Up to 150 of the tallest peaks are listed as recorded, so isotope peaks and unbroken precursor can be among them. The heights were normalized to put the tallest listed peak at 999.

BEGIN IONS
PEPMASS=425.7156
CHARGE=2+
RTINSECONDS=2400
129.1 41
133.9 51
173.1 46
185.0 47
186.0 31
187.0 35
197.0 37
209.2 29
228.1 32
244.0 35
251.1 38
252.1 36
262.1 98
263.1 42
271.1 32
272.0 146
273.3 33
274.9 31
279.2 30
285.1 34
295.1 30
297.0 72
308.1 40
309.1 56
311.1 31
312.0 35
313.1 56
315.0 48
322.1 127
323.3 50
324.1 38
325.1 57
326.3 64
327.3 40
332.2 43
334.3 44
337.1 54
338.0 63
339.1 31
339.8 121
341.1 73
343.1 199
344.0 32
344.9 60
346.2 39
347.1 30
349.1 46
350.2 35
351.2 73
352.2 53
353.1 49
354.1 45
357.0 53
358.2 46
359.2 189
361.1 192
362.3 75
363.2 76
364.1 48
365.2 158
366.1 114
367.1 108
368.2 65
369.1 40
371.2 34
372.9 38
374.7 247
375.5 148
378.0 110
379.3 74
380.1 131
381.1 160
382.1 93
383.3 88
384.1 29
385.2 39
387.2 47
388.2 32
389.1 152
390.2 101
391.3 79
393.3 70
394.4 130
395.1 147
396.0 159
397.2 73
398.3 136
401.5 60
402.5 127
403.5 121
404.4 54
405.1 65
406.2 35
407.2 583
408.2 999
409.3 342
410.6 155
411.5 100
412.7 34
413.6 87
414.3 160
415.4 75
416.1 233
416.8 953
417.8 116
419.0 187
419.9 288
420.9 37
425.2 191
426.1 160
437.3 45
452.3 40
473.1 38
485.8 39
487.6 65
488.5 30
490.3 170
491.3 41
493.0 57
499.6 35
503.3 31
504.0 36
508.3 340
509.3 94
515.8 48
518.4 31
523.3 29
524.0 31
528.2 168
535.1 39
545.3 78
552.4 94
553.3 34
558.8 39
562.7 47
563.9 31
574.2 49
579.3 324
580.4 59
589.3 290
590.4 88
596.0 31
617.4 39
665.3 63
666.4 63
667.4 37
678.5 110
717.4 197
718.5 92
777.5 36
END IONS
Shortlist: {"GDVAFVKD": "99%"}
Mods: none; Precursor error: -7.7 ppm; Matched intensity: 24%; Bonds covered: 6 of 7; Termini: one end was not made by the enzyme; Order taken from the database: G1-D2
Identified fragments: 173.1 b2; 262.1 y2; 272.0 b3; 339.8 y6^2; 343.1 b4; 361.1 y3; 416.8 precursor-H2O^2; 490.3 b5; 508.3 y4; 509.3 y4+i; 579.3 y5; 580.4 y5+i; 589.3 b6; 590.4 b6+i; 678.5 y6; 717.4 b7; 718.5 b7+i

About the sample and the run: The origin of the sample is Homo sapiens. Peptides were generated by digestion with trypsin. Instrument: LTQ Orbitrap Velos, CID. The fragment scans are low resolution (about ±0.5 m/z).